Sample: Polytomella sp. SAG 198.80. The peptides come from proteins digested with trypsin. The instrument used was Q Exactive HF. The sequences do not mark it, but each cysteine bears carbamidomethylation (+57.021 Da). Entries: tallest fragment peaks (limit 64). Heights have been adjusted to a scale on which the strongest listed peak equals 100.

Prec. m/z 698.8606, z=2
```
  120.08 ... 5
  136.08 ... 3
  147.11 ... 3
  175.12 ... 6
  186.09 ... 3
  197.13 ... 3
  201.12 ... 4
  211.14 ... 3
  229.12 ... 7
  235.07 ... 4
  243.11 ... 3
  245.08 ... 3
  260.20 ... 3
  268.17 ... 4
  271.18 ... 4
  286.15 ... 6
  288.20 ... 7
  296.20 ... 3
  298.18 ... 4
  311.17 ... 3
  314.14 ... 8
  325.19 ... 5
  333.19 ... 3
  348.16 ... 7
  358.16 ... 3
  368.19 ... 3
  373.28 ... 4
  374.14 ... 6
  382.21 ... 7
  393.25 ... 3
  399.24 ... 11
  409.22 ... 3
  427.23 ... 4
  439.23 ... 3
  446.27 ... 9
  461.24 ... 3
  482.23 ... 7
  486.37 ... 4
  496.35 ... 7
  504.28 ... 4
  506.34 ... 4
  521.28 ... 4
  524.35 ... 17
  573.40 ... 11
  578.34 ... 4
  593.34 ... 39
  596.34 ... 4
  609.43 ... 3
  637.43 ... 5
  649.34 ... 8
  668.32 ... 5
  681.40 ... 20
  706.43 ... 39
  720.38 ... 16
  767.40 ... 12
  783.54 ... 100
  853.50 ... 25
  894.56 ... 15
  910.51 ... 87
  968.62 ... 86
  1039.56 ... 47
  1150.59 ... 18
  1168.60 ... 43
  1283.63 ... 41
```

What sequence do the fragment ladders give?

The precursor at m/z 698.8606 with charge 2+ has a neutral mass of 1395.707 Da.

Reading from the C-terminal end, the y series starts at water plus a proton (19.018):
y1 175.12: +156.10 = R
y3 333.19: +158.07 = tentatively A + S, or G + T, order unknown
y4 446.27: +113.08 = L/I
y5 593.34: +147.07 = F
y6 706.43: +113.09 = L/I
y7 853.50: +147.07 = F
y8 910.51: +57.01 = G
y9 1039.56: +129.05 = E
y10 1168.60: +129.04 = E
y11 1283.63: +115.03 = D
Gap from the last y ion to MH+: 113.08 = L/I

Take a proton (1.007) as the start and read the b series from the N-terminus:
b2 229.12: +228.11 = tentatively D + L/I, or E + V, or M + P, order unknown
b3 358.16: +129.04 = E

The steps fix LDEEGFLFL[158.07]R, where a mass stands for residues that they leave open. L stands for leucine or isoleucine, which have the same mass.

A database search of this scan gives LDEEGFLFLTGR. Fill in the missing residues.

158.07: TG, 158.069 by calculation
Calculated mass 1395.703 Da; observed 1395.707 Da.

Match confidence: confident, 99%
Identified fragments: 120.08: imm(F), 175.12: y1, 201.12: a2, 229.12: b2, 245.08: int. DE, 333.19: y3, 358.16: b3, 446.27: y4, 593.34: y5, 706.43: y6, 853.50: y7, 910.51: y8, 1039.56: y9, 1150.59: y10-H2O, 1168.60: y10, 1283.63: y11